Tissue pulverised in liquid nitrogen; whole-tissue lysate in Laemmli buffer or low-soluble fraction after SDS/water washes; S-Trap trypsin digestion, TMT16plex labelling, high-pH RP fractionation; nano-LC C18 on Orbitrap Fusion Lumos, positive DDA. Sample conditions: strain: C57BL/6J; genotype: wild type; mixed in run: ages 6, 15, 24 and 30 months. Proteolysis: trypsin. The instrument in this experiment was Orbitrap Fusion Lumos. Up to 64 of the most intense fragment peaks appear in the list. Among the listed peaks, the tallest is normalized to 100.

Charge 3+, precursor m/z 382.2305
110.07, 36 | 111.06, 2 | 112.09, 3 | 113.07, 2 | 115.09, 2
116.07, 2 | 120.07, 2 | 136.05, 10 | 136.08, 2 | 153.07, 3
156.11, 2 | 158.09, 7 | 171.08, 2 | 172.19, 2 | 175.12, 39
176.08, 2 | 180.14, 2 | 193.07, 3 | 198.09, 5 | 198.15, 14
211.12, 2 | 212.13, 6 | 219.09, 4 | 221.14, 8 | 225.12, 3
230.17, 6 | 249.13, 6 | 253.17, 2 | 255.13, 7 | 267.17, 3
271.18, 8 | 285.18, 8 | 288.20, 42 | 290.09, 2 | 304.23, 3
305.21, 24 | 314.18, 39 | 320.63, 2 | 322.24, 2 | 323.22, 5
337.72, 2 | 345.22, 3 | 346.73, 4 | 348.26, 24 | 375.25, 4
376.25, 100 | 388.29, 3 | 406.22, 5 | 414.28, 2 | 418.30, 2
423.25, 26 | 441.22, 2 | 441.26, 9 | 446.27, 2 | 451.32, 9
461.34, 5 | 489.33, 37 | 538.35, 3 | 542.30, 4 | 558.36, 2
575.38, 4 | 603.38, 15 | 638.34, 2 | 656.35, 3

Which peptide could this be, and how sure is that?
[TMTpro]-ALNTH[Oxidation]LR (90%)

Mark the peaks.
y1 175.12
y2 288.20
y3 441.26
y4 542.30
y5 656.35
b1 376.25
b2 489.33
b3 603.38
y1-NH3 158.09
y2-NH3 271.18
y3-H2O 423.25
y5-H2O 638.34
a1 348.26
a2 461.34
a3 575.38
imm H 110.07
imm R-NH3 112.09
cleaved tag 305.21

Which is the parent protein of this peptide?
Probable D-lactate dehydrogenase, mitochondrial (Ldhd, Q7TNG8), residues 142 to 148.